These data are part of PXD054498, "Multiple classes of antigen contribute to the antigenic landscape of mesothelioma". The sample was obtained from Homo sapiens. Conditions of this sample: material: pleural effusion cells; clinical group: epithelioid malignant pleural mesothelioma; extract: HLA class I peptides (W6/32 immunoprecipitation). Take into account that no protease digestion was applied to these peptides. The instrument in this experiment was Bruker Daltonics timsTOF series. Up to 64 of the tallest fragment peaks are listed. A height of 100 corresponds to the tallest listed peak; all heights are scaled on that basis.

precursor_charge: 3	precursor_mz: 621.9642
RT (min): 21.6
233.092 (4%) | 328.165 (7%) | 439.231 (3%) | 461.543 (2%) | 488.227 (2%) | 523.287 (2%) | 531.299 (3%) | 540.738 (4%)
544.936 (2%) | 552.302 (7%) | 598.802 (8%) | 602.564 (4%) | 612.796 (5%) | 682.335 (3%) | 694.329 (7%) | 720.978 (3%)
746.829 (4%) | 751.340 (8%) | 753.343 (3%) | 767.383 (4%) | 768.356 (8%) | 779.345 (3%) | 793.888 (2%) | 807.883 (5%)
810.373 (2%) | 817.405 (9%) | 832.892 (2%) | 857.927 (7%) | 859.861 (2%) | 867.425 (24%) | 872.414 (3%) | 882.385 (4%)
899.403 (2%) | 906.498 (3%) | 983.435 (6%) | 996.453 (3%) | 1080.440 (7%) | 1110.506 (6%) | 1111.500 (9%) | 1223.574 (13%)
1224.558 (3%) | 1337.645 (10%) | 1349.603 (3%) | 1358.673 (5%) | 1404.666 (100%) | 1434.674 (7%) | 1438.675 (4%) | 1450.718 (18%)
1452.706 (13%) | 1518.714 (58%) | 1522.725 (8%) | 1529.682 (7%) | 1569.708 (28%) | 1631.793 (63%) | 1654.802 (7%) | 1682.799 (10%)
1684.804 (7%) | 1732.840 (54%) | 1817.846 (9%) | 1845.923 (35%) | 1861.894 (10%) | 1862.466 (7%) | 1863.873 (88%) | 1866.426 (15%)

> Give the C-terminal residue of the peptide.
Tyrosine, Y.

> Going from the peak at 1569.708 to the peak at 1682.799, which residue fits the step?
Peak-to-peak difference 113.091; matches leucine or isoleucine (L/I), residue mass 113.084.

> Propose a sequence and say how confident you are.
MTLNPRAPTDDDKNIY
Assignment confidence: 0.99
Competing matches: none found

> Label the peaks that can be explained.
233.092 → b2
328.165 → b3-18
540.738 → y9^2
694.329 → y12-17^2
751.340 → y13-17^2
767.383 → y6
807.883 → y14-17^2
832.892 → b15-18^2
857.927 → y15-18^2
882.385 → y7
983.435 → y8
1080.440 → y9
1404.666 → y12
1438.675 → b13-17
1518.714 → y13
1569.708 → b14
1631.793 → y14
1654.802 → a15
1682.799 → b15
1732.840 → y15
1863.873 → prec

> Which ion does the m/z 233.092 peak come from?
m/z 233.092 is assigned as b2, that is, the first 2 residues (MT), charge 1+.

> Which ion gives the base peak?
Identity of m/z 1404.666: y12 - the last 12 residues (PRAPTDDDKNIY), charge 1+.

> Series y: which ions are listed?
y6, y7, y8, y9, y12, y13, y14 and y15.